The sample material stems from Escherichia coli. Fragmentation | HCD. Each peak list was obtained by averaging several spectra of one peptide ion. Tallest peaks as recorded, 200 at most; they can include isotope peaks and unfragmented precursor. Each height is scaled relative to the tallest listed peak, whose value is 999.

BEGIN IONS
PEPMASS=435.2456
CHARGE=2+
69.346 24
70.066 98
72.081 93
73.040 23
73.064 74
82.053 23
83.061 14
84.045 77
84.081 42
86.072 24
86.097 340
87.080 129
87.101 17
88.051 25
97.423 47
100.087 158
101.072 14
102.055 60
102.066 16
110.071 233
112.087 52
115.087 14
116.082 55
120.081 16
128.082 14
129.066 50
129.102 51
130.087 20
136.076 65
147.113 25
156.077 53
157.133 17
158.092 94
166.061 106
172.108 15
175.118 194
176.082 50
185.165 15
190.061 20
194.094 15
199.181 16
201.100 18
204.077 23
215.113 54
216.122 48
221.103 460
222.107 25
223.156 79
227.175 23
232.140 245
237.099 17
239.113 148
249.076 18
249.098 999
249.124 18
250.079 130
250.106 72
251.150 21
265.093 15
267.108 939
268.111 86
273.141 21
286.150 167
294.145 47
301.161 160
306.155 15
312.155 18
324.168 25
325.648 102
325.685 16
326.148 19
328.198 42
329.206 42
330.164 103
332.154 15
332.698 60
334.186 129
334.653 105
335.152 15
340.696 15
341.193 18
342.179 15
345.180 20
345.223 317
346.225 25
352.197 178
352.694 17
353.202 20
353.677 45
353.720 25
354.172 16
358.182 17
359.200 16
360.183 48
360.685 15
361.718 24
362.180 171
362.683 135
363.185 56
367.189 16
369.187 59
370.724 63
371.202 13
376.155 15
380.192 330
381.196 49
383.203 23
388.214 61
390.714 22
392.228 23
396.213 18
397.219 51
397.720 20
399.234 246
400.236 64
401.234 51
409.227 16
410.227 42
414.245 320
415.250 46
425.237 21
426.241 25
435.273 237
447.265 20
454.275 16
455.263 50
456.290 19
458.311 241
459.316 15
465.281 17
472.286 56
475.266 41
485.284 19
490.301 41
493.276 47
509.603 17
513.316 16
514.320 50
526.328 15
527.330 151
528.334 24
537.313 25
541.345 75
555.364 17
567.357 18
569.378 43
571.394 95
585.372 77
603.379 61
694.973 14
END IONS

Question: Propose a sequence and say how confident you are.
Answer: EHIL(+31.99)LGR
Reliability: firm

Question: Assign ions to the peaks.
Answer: E-H2O immonium = 84.045, L/I immonium = 86.097, L/I immonium isotope = 87.101, a1 = 102.055, H immonium = 110.071, R-NH3 immonium = 112.087, y1-NH3 = 158.092, y1 = 175.118, y2-NH3 = 215.113, int(HI-CO) = 223.156, y2 = 232.140, a2 = 239.113, b2-H2O = 249.098, int(HI) = 251.150, b2 = 267.108, b2 isotope = 268.111, y3-NH3 = 328.198, y3 = 345.223, y3 isotope = 346.225, a3 = 352.197, a3 isotope = 353.202, b3-H2O = 362.180, b3-H2O isotope = 363.185, y6²⁺ = 370.724, b3 = 380.192, b3 isotope = 381.196, parent-H2O²⁺ = 426.241, y4-H2O = 472.286, y4 = 490.301, y5 = 603.379

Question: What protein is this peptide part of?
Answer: Elongation factor Tu 2 (tufB, P0CE48), residues 118 to 124 (other genes whose proteins hold it: 1).

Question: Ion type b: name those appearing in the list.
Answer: b2 and b3.

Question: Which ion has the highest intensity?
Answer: The peak at m/z 249.098 is assigned to b2-H2O, which represents the first 2 residues (EH), charge 1+ after loss of water.

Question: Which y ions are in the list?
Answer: y1, y2, y3, y4, y5 and y6.